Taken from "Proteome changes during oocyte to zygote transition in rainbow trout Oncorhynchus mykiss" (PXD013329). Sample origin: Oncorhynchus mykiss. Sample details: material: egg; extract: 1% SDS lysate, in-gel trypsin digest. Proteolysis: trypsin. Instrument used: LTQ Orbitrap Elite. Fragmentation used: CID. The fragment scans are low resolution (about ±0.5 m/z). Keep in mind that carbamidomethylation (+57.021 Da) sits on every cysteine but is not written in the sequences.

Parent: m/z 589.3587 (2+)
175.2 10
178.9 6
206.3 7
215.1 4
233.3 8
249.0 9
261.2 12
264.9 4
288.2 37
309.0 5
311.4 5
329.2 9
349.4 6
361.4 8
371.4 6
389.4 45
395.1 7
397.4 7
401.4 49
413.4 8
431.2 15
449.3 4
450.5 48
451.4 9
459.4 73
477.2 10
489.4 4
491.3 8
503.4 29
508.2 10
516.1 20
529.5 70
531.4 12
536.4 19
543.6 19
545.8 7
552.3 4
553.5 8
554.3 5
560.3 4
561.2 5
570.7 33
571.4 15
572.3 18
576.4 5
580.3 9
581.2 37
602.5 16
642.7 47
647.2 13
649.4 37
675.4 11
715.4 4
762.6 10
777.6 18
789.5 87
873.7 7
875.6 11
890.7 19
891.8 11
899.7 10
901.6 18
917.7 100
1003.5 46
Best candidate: FLQFIQLLR
Confidence: secure, 99%
Modified residues: none; Elemental formula: C58H92N14O12; Mass error: +0.8 ppm; Matched intensity: 57%; Backbone bonds with an ion: 8 of 8; Precursor neutral mass: 1176.703 Da; Order not shown by the fragments: none
Explained peaks:
175.2 10 "y1"
178.9 6 "?"
206.3 7 "?"
215.1 4 "?"
233.3 8 "a2"
249.0 9 "?"
261.2 12 "b2"
264.9 4 "?"
288.2 37 "y2"
309.0 5 "?"
311.4 5 "?"
329.2 9 "?"
349.4 6 "?"
361.4 8 "a3"
371.4 6 "b3-H2O"
389.4 45 "b3"
395.1 7 "?"
397.4 7 "?"
401.4 49 "y3"
413.4 8 "?"
431.2 15 "?"
449.3 4 "?"
450.5 48 "?"
451.4 9 "?"
459.4 73 "y7 2+"
477.2 10 "?"
489.4 4 "?"
491.3 8 "?"
503.4 29 "?"
508.2 10 "?"
516.1 20 "y8 2+"
529.5 70 "y4"
531.4 12 "?"
536.4 19 "b4"
543.6 19 "?"
545.8 7 "?"
552.3 4 "?"
553.5 8 "?"
554.3 5 "?"
560.3 4 "?"
561.2 5 "?"
570.7 33 "?"
571.4 15 "?"
572.3 18 "?"
576.4 5 "?"
580.3 9 "p-H2O 2+"
581.2 37 "?"
602.5 16 "?"
642.7 47 "y5"
647.2 13 "?"
649.4 37 "b5"
675.4 11 "?"
715.4 4 "?"
762.6 10 "?"
777.6 18 "b6"
789.5 87 "y6"
873.7 7 "?"
875.6 11 "?"
890.7 19 "b7"
891.8 11 "b7 isotope"
899.7 10 "y7-H2O"
901.6 18 "?"
917.7 100 "y7"
1003.5 46 "?"